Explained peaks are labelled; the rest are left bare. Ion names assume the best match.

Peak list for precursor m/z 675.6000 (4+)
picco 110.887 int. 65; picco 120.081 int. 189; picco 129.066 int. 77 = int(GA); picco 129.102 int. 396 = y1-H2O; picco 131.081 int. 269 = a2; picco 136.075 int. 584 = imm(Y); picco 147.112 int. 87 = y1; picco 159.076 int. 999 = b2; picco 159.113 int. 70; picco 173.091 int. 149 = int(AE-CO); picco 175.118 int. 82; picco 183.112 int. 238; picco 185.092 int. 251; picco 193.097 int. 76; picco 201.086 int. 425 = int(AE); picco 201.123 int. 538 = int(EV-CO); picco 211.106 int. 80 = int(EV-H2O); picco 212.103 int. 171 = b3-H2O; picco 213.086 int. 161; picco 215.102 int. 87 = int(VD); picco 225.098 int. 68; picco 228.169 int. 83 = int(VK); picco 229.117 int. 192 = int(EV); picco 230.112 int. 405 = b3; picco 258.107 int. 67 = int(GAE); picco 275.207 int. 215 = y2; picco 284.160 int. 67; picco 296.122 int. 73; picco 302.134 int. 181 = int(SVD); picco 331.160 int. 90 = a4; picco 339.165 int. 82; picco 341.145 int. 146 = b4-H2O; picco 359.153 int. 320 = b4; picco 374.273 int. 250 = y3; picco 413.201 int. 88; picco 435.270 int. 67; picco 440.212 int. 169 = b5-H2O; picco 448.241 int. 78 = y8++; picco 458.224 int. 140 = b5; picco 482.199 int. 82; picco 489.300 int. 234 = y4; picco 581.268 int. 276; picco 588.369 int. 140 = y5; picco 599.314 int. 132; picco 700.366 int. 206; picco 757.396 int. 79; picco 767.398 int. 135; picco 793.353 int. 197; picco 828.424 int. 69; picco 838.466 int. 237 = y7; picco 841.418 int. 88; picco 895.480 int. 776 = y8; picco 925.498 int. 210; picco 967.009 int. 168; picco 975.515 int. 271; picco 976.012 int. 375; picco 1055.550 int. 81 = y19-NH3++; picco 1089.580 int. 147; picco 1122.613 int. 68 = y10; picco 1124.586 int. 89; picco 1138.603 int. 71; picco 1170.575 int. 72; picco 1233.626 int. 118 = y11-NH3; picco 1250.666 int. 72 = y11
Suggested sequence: TGAEVDITGMTM[Oxidation]LLQNLGYSVDVKK (50%) or TGAEVDITGM[Oxidation]TMLLQNLGYSVDVKK (40%)
The peaks do not settle the modification site.
Observed mass: 2698.371 Da

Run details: Sample: Homo sapiens. The peptides come from proteins digested with trypsin. Precursors were fragmented using HCD.